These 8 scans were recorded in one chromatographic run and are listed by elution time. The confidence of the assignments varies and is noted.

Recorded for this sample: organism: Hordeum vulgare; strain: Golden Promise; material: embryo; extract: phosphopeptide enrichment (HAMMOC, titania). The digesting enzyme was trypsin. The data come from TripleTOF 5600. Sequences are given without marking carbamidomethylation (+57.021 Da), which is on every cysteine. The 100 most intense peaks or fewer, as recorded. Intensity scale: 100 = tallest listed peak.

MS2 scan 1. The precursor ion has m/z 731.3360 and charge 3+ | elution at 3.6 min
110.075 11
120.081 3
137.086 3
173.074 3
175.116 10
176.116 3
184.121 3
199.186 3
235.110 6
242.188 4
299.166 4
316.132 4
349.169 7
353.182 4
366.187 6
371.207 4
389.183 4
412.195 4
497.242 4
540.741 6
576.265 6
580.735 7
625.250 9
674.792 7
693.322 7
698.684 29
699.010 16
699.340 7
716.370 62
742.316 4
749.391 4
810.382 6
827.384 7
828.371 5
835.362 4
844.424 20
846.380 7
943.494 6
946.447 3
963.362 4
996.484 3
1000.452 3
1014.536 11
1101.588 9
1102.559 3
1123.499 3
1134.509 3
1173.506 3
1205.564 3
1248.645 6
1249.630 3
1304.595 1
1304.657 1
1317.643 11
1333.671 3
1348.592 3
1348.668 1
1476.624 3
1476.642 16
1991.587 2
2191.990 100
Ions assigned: 2191.990 (precursor) | 716.370 (y7) | 698.684 (precursor-H3PO4(3+)) | 844.424 (y8) | 1014.536 (y10) | 1317.643 (y13-H3PO4) | 175.116 (y1) | 625.250 (b10(2+)) | 827.384 (y8-NH3) | 580.735 (b9-H2O(2+)) | 674.792 (b11(2+)) | 846.380 (b7-H3PO4) | 576.265 (b10-H3PO4(2+)) | 235.110 (a2) | 540.741 (b9-H3PO4(2+)) | 943.494 (y9) | 1248.645 (y12) | 389.183 (b6(2+)) | 835.362 (y15-NH3(2+)) | 120.081 (immonium F) | 1000.452 (b18-H2O(2+)) | 1348.592 (b11) | 1476.624 (b12)
Likeliest peptide: DFSRRDS(+79.97)FSAVQPGNVSSR
Assignment confidence: about even, 55%
Other contenders: DFSRRDSFS(+79.97)AVQPGNVSSR, less likely, 20%; DFS(+79.97)RRDSFSAVQPGNVSSR, less likely, 10%
Positional isomers that this scan does not fully resolve.

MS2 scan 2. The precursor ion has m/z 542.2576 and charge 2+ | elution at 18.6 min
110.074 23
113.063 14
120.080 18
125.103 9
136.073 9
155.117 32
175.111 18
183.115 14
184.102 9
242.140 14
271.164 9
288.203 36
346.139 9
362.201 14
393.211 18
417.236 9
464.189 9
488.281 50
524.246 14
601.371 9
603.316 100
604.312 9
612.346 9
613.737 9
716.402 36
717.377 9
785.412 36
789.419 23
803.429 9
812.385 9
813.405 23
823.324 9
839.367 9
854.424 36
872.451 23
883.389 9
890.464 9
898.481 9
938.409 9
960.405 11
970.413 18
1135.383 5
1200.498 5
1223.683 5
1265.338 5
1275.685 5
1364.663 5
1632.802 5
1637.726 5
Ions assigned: 488.281 (y4) | 288.203 (y2) | 716.402 (y6) | 785.412 (y7-H3PO4) | 872.451 (y8-H3PO4) | 393.211 (y7-H3PO4(2+)) | 970.413 (y8) | 183.115 (b2-H2O) | 601.371 (y5) | 883.389 (y7)
Likeliest peptide: LSS(+79.97)DIEALR
Assignment confidence: more likely than not, 80%
Other contenders: LS(+79.97)SDIEALR, less likely, 20%
Positional isomers that this scan does not fully resolve.

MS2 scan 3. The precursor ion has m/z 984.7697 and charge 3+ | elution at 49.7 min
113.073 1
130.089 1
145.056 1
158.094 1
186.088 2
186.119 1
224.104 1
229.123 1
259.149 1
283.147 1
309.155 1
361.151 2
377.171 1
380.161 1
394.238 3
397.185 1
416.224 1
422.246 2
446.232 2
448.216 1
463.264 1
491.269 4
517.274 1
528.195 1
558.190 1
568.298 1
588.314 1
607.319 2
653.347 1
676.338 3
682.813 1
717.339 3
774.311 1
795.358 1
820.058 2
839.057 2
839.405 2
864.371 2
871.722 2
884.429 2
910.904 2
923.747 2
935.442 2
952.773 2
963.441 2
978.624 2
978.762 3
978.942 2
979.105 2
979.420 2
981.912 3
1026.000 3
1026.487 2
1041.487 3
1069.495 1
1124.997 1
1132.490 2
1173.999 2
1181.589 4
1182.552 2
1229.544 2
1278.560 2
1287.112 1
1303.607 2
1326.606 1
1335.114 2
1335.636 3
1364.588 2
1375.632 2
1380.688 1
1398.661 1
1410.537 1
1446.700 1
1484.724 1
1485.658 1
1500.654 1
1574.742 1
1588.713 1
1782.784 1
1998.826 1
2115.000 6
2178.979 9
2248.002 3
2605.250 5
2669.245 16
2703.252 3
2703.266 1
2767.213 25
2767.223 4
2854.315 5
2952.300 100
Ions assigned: 2952.300 (precursor) | 2767.213 (y28) | 2669.245 (y28-H3PO4) | 2178.979 (y22) | 2115.000 (y22-CH4SO) | 978.762 (precursor-H2O(3+)) | 676.338 (b8-H3PO4) | 717.339 (y7) | 1041.487 (y21(2+)) | 2248.002 (y23-H3PO4) | 186.088 (b2) | 864.371 (y8) | 963.441 (precursor-CH4SO(3+)) | 1132.490 (b12) | 910.904 (y18(2+)) | 1364.588 (y14) | 1278.560 (y25(2+)) | 1335.114 (y28-H3PO4(2+)) | 979.105 (precursor-H2O(3+) isotope) | 607.319 (b7) | 397.185 (b5) | 416.224 (y4) | 448.216 (FSVN internal) | 774.311 (b8) | 1069.495 (b23-H3PO4(2+)) | 380.161 (b5-NH3) | 158.094 (a2) | 309.155 (PGGP internal) | 1588.713 (b16) | 1326.606 (y27-H2O(2+))
Likeliest peptide: NAPGGPLS(+79.97)PGGFSVNRPGTGGMM(+15.99)PGM(+15.99)PGSR
Assignment confidence: highly likely, 85%
Other contenders: another sequence or form, less likely, 15%
Modified residues: phosphorylation on S8, oxidation on M23 and oxidation on M26 | Precursor error: -0.2 ppm | Share of listed intensity explained: 66% | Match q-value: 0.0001

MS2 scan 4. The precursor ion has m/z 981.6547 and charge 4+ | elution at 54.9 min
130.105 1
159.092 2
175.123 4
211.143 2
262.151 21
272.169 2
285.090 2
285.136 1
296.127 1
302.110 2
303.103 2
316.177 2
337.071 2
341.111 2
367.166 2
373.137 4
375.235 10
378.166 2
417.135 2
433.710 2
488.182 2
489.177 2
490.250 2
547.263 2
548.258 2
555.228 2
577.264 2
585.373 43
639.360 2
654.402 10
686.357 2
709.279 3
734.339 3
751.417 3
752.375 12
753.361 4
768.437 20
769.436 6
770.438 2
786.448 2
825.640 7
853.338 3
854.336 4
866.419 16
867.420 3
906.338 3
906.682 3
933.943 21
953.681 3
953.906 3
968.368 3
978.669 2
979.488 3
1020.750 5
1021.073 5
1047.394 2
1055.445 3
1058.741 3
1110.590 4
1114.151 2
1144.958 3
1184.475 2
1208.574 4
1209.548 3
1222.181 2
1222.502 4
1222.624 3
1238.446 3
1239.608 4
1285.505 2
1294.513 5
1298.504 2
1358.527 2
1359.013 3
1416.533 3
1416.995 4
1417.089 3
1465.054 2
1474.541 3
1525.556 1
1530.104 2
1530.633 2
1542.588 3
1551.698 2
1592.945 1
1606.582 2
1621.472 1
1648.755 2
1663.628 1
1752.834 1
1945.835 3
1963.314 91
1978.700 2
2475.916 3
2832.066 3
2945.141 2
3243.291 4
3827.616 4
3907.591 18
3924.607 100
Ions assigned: 585.373 (y5) | 262.151 (y2) | 768.437 (y7-H3PO4) | 866.419 (y7) | 752.375 (y6) | 654.402 (y6-H3PO4) | 375.235 (y3) | 769.436 (y7-H3PO4 isotope) | 1239.608 (y11-H3PO4) | 1208.574 (y10) | 175.123 (y1) | 1110.590 (y10-H3PO4) | 853.338 (b14(2+)) | 1945.835 (y17) | 867.420 (y7 isotope) | 979.488 (y8) | 1542.588 (b13) | 1358.527 (b24(2+)) | 770.438 (y7-H3PO4 2nd isotope) | 159.092 (immonium W) | 547.263 (y9(2+)) | 1285.505 (b23-NH3(2+)) | 1298.504 (b11) | 1978.700 (b17) | 488.182 (b4) | 490.250 (y8(2+)) | 433.710 (y7(2+)) | 2945.141 (b26) | 1184.475 (y31(3+)) | 1525.556 (b13-NH3)
Likeliest peptide: ADWDAESHRDDEDYASDHGADDIEDNLNS(+79.97)PLISR
Assignment confidence: highly likely, 90%
Modified residues: phosphorylation on S29 | Precursor error: +1.8 ppm | Share of listed intensity explained: 33% | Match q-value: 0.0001

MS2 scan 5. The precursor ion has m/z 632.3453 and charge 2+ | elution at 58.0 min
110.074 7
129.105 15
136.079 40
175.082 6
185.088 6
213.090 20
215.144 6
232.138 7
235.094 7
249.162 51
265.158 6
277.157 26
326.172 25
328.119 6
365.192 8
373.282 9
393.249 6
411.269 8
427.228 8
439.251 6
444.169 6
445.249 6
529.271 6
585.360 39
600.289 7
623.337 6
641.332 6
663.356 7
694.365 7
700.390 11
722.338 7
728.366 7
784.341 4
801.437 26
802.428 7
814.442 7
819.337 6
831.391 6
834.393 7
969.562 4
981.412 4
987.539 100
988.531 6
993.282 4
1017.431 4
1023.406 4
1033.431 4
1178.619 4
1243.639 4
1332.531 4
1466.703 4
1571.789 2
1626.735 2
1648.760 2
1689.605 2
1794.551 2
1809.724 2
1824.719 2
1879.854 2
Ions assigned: 987.539 (y9) | 249.162 (a2) | 585.360 (y5) | 277.157 (b2) | 801.437 (y7) | 326.172 (PDL internal) | 700.390 (y6) | 373.282 (y3) | 623.337 (precursor-H2O(2+)) | 445.249 (b4-H2O)
Likeliest peptide: YLSVTDPDLLK
Assignment confidence: more likely than not, 75%
Other contenders: YLSVTDPDLIK, less likely, 25%
The I/L forms fit the peaks equally well.

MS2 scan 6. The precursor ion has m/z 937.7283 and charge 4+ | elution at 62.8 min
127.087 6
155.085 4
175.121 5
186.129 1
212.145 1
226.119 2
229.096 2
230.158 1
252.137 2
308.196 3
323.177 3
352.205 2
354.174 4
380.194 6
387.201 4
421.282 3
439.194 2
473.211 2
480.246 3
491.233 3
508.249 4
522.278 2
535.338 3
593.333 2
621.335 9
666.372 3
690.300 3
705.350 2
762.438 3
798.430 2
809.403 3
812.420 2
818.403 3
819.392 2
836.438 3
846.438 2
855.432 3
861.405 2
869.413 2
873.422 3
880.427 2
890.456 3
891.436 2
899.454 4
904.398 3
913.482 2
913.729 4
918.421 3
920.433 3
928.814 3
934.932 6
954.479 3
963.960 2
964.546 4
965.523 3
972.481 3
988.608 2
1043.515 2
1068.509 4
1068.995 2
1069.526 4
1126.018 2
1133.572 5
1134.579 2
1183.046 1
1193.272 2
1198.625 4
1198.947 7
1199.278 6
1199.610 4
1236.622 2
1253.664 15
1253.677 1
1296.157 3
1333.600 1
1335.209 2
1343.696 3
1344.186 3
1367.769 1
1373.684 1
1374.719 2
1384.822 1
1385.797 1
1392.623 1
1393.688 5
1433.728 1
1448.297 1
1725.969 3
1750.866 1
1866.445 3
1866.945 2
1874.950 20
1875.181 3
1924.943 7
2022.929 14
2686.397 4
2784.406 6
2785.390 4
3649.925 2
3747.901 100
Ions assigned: 3747.901 (precursor) | 1253.664 (y11) | 2022.929 (y19) | 621.335 (b6) | 1924.943 (y19-H3PO4) | 127.087 (a2) | 380.194 (b4) | 2784.406 (y26) | 1133.572 (y22-H3PO4(2+)) | 175.121 (y1) | 1198.625 (y33(3+)) | 387.201 (y3) | 2785.390 (y26 isotope) | 2686.397 (y26-H3PO4) | 1068.509 (y20(2+)) | 508.249 (b5) | 155.085 (b2) | 1344.186 (y26-H3PO4(2+) isotope) | 1343.696 (y26-H3PO4(2+)) | 954.479 (y8-H2O) | 855.432 (y16-H3PO4(2+)) | 1725.969 (b16) | 873.422 (y7) | 928.814 (y26(3+)) | 836.438 (b8) | 308.196 (PPL internal) | 421.282 (PPLL internal) | 972.481 (y8) | 491.233 (b5-NH3) | 818.403 (b8-H2O) | 798.430 (b15-NH3(2+)) | 522.278 (b10-H2O(2+)) | 252.137 (b3) | 705.350 (y13-H3PO4(2+)) | 819.392 (b8-NH3) | 1236.622 (y11-NH3) | 1043.515 (y9) | 1253.677 (b12-H2O) | 1367.769 (b13-NH3) | 1384.822 (b13)
Likeliest peptide: GPPQQINTKPPLLNNLGSASNVSS(+79.97)PIAVNSERPDR
Assignment confidence: more likely than not, 70%
Other contenders: GPPQQINTKPPLLNNLGSASNVS(+79.97)SPIAVNSERPDR, less likely, 15%; GPPQQINTKPPLLNNLGSAS(+79.97)NVSSPIAVNSERPDR, less likely, 10%
Positional isomers that this scan does not fully resolve.

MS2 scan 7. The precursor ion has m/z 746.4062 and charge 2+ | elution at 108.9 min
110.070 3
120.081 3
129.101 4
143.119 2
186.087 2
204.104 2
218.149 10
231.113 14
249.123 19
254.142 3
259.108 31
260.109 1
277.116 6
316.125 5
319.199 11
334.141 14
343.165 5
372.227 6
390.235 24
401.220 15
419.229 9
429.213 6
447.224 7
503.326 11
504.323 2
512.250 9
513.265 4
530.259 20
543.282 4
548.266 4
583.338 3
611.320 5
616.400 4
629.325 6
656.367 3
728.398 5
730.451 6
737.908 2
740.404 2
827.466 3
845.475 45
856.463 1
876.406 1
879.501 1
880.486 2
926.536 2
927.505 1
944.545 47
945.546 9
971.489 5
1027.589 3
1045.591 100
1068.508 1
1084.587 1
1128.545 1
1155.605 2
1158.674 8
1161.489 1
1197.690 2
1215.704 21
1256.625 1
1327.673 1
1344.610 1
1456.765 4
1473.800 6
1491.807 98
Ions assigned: 1045.591 (y10) | 1491.807 (precursor) | 944.545 (y9) | 845.475 (y8) | 259.108 (b2-H2O) | 390.235 (y4) | 1215.704 (y12) | 530.259 (b5-H2O) | 249.123 (a2) | 334.141 (b3) | 319.199 (y3) | 503.326 (y5) | 218.149 (y2) | 945.546 (y9 isotope) | 419.229 (a4) | 1158.674 (y11) | 447.224 (b4) | 277.116 (b2) | 372.227 (y4-H2O) | 429.213 (b4-H2O) | 730.451 (y7) | 629.325 (b6-H2O) | 316.125 (b3-H2O) | 971.489 (b9-H2O) | 548.266 (b5) | 616.400 (y6) | 1027.589 (y10-H2O) | 120.081 (immonium F) | 827.466 (y8-H2O) | 1197.690 (y12-H2O) | 737.908 (precursor-NH3(2+)) | 926.536 (y9-H2O) | 1155.605 (b11-H2O) | 876.406 (b8) | 260.109 (b2-H2O isotope) | 1084.587 (b10-H2O) | 927.505 (y9-NH3) | 1327.673 (b13-H2O)
Likeliest peptide: EFGLTVDNLIATAK
Assignment confidence: almost certain, 99%
Modified residues: none | Precursor error: -0.1 ppm | Share of listed intensity explained: 84% | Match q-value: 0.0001

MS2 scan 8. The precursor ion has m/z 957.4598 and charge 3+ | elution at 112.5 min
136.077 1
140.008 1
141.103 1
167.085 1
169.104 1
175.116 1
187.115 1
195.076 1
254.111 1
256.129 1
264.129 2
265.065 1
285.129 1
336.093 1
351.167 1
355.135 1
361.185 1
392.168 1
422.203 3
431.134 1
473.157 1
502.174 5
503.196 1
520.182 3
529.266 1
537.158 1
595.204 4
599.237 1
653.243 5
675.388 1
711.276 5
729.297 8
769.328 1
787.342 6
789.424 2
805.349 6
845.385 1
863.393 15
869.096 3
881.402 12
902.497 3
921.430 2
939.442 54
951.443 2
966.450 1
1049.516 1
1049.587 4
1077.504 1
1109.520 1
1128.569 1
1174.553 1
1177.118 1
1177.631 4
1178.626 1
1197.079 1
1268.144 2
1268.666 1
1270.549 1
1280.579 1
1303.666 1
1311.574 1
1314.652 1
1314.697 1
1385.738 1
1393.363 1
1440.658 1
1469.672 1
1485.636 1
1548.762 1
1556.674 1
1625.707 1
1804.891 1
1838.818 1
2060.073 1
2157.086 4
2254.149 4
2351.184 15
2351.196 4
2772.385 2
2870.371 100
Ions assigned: 2870.371 (precursor) | 2351.184 (y22) | 502.174 (b5-H2O) | 2254.149 (y21) | 2157.086 (y20) | 1177.631 (y10) | 1049.587 (y9) | 520.182 (b5) | 902.497 (y8) | 422.203 (b5-H3PO4) | 789.424 (y7) | 1268.144 (y24(2+)) | 951.443 (precursor-H2O(3+)) | 1314.697 (y11) | 2060.073 (y19) | 336.093 (b3) | 675.388 (y6) | 1049.516 (b21-H3PO4(2+)) | 136.077 (immonium Y) | 1178.626 (y10 isotope) | 1385.738 (y12) | 141.103 (a2) | 1804.891 (y16) | 1485.636 (b15) | 1556.674 (b16)
Likeliest peptide: APS(+79.97)PSPPPPASGAQYAHQFLNTALSQR
Assignment confidence: highly likely, 90%
Modified residues: phosphorylation on S3 | Precursor error: +0.9 ppm | Share of listed intensity explained: 51% | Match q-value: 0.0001